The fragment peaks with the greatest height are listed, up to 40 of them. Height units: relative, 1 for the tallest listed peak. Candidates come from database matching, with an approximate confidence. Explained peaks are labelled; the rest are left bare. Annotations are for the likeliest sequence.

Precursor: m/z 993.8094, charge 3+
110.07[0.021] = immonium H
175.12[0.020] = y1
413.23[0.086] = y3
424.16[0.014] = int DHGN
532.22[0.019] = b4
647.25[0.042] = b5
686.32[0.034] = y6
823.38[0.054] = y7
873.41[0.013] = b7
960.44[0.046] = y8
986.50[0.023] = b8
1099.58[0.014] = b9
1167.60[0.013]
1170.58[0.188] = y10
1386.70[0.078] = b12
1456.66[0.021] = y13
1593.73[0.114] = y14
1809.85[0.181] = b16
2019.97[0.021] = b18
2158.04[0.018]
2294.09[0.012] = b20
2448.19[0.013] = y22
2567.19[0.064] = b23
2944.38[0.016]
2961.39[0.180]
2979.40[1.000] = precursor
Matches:
1. MREDDLLIITADHGNDPIHHGTDHTR (high)
Modified residues: none | Formula: C124H195N41O43S | Share of listed intensity explained: 90% | Cleavages seen: 13 of 25 | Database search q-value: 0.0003 | Taxon: Bacillus subtilis | Precursor neutral mass: 2978.406 Da | Stretches of unproven order: M1-D4, T10-D12, G14-D16, P17-I18, G21-D23, H24-T25

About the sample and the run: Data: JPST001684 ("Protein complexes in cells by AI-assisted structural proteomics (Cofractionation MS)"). The origin of the sample is Bacillus subtilis subsp. subtilis str. 168. Sample details: strain: 168. The peptides result from digestion with trypsin. Analysis was carried out on Q Exactive.